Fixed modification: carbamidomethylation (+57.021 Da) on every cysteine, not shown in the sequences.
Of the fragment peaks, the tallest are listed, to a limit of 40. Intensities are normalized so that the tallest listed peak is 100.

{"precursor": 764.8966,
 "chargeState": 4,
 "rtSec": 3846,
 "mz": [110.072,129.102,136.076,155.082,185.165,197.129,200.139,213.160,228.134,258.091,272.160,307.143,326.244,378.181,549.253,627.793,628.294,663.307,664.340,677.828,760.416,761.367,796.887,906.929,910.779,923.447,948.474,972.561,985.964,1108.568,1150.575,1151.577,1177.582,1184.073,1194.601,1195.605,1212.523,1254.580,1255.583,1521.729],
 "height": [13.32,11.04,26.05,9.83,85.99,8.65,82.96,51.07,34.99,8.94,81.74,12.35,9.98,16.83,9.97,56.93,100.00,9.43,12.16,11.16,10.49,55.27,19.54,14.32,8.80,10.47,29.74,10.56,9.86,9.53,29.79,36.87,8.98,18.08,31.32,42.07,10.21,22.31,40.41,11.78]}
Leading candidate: VIILNHPGQISAGYAPVLDCHTAHIACK at M+1, probability 90%
Modifications: only the fixed ones | Elemental formula: C135H215N39O38S2 | Monoisotopic mass: 3054.5532 Da | Backbone bonds with an ion: 12 of 27 | From protein: Elongation factor 1-alpha 1 (EEF1A1, P68104) | Protein positions: 344-371 | Species: Homo sapiens | Measured neutral mass: 3055.557 Da (M+1 peak)
Peaks accounted for: imm. H at 110.072, y1-H2O at 129.102, imm. Y at 136.076, a2 at 185.165, b2 at 213.160, internal ISA at 272.160, y2 at 307.143, b3 at 326.244, y3 at 378.181, y9++ at 549.253, y11++ at 663.307, y13++ at 761.367, y14++ at 796.887, y16++ at 906.929, y25+++ at 910.779, y26+++ at 948.474, b9 at 972.561, y18++ at 985.964, y10 at 1212.523, y13 at 1521.729

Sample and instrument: Sample: Homo sapiens. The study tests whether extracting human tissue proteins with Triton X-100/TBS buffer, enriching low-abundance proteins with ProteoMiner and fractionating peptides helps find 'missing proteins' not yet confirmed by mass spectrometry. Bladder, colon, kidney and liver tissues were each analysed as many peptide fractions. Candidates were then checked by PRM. Experimental condition: material: bladder tissue; method: LC-MS/MS, Q Exactive HF. Ion dissociation was performed by HCD.